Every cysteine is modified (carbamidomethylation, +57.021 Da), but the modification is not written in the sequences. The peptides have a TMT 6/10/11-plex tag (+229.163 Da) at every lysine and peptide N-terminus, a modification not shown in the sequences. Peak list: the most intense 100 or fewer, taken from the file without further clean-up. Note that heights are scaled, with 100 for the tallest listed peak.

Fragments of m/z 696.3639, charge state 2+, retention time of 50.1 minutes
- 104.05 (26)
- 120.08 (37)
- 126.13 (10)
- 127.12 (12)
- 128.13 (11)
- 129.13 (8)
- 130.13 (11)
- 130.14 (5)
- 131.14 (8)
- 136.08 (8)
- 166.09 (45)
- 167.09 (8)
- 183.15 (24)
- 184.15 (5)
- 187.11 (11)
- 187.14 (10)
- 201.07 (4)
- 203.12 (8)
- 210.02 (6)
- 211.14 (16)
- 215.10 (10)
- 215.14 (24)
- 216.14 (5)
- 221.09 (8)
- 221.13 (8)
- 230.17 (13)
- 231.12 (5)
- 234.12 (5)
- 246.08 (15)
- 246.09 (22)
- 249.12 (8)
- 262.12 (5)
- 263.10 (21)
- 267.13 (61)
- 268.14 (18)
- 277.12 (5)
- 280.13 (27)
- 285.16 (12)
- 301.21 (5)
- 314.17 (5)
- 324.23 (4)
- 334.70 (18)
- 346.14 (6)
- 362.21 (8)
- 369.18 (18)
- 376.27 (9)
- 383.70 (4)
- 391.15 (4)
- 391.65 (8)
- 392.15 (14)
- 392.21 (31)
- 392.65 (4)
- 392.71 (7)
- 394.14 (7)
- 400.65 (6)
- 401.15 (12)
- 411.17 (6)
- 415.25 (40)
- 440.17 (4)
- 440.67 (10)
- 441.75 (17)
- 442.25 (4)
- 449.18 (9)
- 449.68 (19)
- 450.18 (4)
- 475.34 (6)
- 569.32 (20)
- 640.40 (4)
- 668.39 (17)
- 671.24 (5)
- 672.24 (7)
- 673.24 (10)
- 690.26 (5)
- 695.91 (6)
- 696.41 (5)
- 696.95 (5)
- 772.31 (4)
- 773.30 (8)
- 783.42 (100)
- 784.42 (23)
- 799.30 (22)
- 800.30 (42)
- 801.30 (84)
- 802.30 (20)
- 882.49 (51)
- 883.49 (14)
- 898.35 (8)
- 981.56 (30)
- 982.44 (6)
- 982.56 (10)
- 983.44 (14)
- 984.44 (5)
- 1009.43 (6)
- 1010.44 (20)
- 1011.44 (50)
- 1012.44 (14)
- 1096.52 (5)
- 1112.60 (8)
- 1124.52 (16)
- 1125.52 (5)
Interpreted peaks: y1 +F at 166.09, y2 +N at 280.13, y3 +M at 411.17, b1 +A at 301.21, b2 +N at 415.25, b4 +PG at 569.32, b5 +V at 668.39, b6 +D at 783.42, b7 +V at 882.49, b8 +V at 981.56, b9 +M at 1112.60, y2-H2O at 262.12, y2-NH3 at 263.10, y3-NH3 at 394.14, a5 at 640.40, internal-VDV at 314.17, internal-PGVD at 369.18, imm(M) at 104.05, imm(F) at 120.08, tag ion at 230.17, reporter ion at 126.13, reporter ion at 127.12, reporter ion at 128.13, reporter ion at 129.13, reporter ion at 130.13, reporter ion at 130.14, reporter ion at 131.14, y1 iso1 at 167.09, b6 iso1 at 784.42, b7 iso1 at 883.49, b8 iso1 at 982.56
Peptide: ANPGVDVVMNF, probability 99%
Mods: only the fixed ones
Chemical formula: C59[13C]4H99N14[15N]O18S
Theoretical neutral mass: 1390.7118 Da
Matched intensity: 41%
Bonds covered: 9 of 10
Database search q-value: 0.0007
Taxon: Oceanidesulfovibrio marinus
Residues whose order the peaks leave open: P3-G4

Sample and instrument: Sample source (organism): Oceanidesulfovibrio marinus. Sample conditions: run type: fraction series; strain: CS1; material: cells. The digesting enzyme was trypsin. MS instrument: Q Exactive Plus | fragmentation: HCD.